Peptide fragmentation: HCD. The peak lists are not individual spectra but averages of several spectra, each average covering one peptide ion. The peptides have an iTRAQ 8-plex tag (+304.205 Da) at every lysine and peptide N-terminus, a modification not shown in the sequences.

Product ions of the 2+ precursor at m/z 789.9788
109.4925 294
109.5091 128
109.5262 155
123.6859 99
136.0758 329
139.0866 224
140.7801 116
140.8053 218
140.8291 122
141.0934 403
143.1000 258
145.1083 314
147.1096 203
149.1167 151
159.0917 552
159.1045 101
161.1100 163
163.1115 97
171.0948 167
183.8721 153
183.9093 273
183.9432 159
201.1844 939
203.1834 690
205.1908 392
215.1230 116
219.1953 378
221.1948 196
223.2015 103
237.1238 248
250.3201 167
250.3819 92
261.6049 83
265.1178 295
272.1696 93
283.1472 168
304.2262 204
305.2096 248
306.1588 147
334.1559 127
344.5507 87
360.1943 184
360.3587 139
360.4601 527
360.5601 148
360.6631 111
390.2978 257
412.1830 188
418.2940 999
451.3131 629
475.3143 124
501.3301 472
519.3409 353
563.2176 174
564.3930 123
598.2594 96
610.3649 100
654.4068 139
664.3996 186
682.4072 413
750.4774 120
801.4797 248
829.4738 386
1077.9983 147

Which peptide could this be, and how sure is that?
ITYFWIK
Posterior probability: 99%

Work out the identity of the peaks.
y1 (451.3131), y2 (564.3930), y3 (750.4774), b1 (418.2940), b2 (519.3409), b3 (682.4072), b4 (829.4738), b2-H2O (501.3301), b3-H2O (664.3996), a1 (390.2978), a3 (654.4068), a4 (801.4797), internal-TYF (412.1830), internal-TYFW (598.2594), Imm-Y (136.0758), Imm-W (159.0917), whole tag (305.2096)

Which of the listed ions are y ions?
y1, y2 and y3.

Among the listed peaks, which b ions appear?
b1, b2, b3 and b4.

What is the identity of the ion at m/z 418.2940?
That's b1 at m/z 418.2940, in other words the first residue (I), charge 1+.